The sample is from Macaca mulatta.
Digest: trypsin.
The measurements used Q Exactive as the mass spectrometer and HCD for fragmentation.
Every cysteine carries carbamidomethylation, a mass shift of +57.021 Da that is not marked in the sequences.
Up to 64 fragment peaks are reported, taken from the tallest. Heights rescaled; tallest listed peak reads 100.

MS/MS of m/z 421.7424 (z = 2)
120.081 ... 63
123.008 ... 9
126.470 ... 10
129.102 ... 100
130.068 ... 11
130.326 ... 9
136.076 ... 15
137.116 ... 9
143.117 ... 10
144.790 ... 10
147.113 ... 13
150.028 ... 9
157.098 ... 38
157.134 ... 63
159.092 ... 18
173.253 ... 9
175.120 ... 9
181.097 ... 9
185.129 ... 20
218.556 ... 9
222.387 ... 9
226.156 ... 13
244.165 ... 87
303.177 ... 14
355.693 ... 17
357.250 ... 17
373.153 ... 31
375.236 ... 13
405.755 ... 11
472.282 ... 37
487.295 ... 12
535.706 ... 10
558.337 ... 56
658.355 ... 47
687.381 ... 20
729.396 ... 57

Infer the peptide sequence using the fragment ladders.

The precursor's neutral mass is 841.470 Da, given m/z 421.7424 and charge 2+.

The y-ion series, read from the C-terminus, with a start of 19.018 (water plus a proton):
y1 147.113: +128.095 = K
y2 244.165: +97.052 = P
y3 357.250: +113.085 = L/I
y5 658.355: +301.105 = tentatively D + W, order unknown
y6 729.396: +71.041 = A
Spacing between the final y ion and MH+: 113.08 = L/I

What the steps support is LA[301.105]LPK; they leave the rest open. L stands for leucine or isoleucine, which have the same mass.

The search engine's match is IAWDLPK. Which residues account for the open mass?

Gap 301.105 -> WD (301.106)
The whole peptide comes to 841.470 Da, against 841.470 measured.

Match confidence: firm, 99%
Matched peaks: 129.102 [y1-H2O], 244.165 [y2], 157.134 [a2], 729.396 [y6], 658.355 [y5], 373.153 [internal-AWD], 185.129 [b2], 159.092 [imm. W], 357.250 [y3], 226.156 [y2-H2O], 147.113 [y1]